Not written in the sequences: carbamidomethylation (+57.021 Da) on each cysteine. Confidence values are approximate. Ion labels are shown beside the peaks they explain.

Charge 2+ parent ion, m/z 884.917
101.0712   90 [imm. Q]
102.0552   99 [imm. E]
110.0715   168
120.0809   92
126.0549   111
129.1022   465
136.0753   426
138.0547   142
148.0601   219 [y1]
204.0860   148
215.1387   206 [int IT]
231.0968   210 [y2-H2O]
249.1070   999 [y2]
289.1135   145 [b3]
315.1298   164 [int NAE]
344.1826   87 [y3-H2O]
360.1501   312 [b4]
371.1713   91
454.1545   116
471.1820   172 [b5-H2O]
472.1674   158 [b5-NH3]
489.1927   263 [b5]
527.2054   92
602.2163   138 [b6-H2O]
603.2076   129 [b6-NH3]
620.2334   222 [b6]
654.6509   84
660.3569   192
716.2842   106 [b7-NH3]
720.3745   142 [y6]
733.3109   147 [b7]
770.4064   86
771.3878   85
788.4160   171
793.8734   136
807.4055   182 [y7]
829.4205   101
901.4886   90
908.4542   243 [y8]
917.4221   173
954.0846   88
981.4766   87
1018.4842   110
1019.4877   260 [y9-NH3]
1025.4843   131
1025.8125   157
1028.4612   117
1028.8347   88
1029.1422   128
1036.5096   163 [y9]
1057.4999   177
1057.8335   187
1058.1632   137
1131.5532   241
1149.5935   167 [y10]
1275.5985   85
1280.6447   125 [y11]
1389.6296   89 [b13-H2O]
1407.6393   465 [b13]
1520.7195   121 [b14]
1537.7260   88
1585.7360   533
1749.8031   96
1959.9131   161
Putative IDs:
1. SSNAEMIQTSKTEITE (very high)
Mods: none; Molecular formula: C71H121N19O31S; Monoisotopic mass: 1767.8197 Da; Intensity explained: 51%; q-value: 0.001; Source protein: Keratin, type I cytoskeletal 13 (Krt13, P08730); Taxon: Mus musculus; Order taken from the database: S1-N3, K11-E13

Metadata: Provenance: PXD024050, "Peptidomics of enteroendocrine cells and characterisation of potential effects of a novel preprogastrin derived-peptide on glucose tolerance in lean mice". The sample was obtained from Mus musculus. Peptidomics of mouse enteroendocrine cells (FACS-purified NeuroD1/YFP-positive cells), gastrointestinal tissue and primary intestinal culture supernatants to identify novel gut-derived peptides. Designs include regional comparison along the gut, basal versus forskolin/IBMX/glucose-stimulated secretion, and lean versus high fat diet-fed mice. Selected candidate peptides were then tested in vivo for effects on glucose tolerance. Digestion protocol: none (no protease). For these measurements the instrument was Q Exactive.